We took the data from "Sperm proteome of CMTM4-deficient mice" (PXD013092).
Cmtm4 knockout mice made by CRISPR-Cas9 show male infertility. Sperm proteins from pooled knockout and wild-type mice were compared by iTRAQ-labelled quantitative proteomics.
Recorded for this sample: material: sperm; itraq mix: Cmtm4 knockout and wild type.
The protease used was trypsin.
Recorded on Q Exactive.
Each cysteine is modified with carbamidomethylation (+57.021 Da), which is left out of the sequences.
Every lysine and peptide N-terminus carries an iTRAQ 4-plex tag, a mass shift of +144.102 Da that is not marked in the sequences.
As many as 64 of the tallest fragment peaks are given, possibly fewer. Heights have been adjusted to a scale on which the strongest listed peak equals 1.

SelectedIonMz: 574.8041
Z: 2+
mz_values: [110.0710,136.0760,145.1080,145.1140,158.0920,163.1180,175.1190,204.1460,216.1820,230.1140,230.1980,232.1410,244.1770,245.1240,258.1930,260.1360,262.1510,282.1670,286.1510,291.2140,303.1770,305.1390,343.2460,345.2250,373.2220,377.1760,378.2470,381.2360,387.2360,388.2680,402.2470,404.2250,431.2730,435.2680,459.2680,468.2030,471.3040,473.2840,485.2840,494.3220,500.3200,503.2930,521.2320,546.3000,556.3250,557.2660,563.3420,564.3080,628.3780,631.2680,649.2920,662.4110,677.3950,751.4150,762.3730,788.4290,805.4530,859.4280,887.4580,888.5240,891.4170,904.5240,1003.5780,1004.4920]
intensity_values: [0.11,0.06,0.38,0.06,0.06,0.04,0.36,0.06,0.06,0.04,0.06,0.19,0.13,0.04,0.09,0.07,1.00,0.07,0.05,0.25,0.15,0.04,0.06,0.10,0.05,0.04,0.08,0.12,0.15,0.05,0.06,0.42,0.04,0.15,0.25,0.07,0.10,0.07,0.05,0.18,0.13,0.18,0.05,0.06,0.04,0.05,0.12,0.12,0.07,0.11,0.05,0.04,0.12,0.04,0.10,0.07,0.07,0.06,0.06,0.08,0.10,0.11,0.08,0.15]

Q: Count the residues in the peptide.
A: The peptide has 9 residues.

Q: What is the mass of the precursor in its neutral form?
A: Using (m/z − 1.00728) × 2, the mass is 1147.594 Da.

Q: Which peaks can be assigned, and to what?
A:
145.1080,tag ion
158.0920,y1-NH3
175.1190,y1
230.1980,a1
245.1240,y2-NH3
258.1930,b1
262.1510,y2
377.1760,y3
387.2360,b2
500.3200,b3
521.2320,y5
628.3780,b4
649.2920,y6
762.3730,y7
887.4580,b7
891.4170,y8

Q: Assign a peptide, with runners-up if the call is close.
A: LELQGSN(deam)SR (prob. 99%)